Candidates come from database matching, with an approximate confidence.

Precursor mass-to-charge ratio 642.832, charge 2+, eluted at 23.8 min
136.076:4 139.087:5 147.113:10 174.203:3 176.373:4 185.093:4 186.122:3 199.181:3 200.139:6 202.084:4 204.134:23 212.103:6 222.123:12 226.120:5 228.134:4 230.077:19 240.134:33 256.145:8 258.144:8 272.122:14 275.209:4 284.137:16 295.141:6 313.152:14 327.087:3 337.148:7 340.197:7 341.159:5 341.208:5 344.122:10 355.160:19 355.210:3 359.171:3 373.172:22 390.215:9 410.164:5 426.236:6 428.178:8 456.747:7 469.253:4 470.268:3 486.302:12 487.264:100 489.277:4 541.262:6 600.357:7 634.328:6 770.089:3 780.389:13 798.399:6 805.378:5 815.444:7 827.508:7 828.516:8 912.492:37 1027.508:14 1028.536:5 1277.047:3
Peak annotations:
y1: 147.113
internal PS: 185.093
y2-H2O: 186.122
y2: 204.134
b2-H2O: 240.134
internal PW-CO: 256.145
b2: 258.144
internal PW: 284.137
internal PSQ-H2O: 295.141
internal PSQ: 313.152
internal PWG: 341.159
b3-H2O: 355.160
b3: 373.172
y3: 390.215
internal PSQI: 426.236
internal DPSQ: 428.178
y8++: 456.747
y4-H2O: 469.253
y4: 487.264
b9++: 541.262
y5: 600.357
prec-NH3++: 634.328
b7-H2O: 780.389
b7: 798.399
y7: 815.444
y8: 912.492
y9: 1027.508
Hits: {"EKDPSQIPWGK": "high, 99%"}
Chemical formula: C58H89N15O18
Monoisotopic mass: 1283.6510 Da
Observed mass: 1283.649 Da
Peptide ends: one end was not made by the enzyme
Order not fixed by the main ion series: E1-K2, S5-Q6

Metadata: Conditions of this sample: organism: Plasmodium falciparum. The peptides come from proteins digested with trypsin. Ion dissociation was performed by HCD.